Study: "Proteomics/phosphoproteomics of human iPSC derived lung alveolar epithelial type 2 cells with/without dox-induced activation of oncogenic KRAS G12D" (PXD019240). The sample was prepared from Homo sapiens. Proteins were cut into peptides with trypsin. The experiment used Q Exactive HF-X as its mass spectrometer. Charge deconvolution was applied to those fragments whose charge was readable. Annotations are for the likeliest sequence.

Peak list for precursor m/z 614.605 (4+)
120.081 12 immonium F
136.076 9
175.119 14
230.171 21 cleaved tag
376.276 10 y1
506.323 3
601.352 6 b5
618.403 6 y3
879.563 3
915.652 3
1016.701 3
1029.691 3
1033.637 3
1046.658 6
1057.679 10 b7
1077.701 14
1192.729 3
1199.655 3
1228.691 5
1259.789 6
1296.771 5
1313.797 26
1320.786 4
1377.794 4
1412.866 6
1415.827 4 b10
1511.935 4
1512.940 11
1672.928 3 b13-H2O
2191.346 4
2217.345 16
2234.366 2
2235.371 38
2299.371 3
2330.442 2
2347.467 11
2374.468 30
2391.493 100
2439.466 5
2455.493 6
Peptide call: (tmt)-ATAAGVK(tmt)QTESTSFLEK(tmt)
Chance of being right: 0.90
Other candidates: none
Modified residues: a TMT 6/10/11-plex tag on the N-terminus, a TMT 6/10/11-plex tag on K7 and a TMT 6/10/11-plex tag on K17
Formula: C100[13C]12H186N23[15N]3O34
Share of listed intensity explained: 17%
Backbone bonds with an ion: 5 of 16
Protein: Proteasome subunit alpha type-6 (PSMA6, P60900)
Protein positions: 165-181
Taxon: Homo sapiens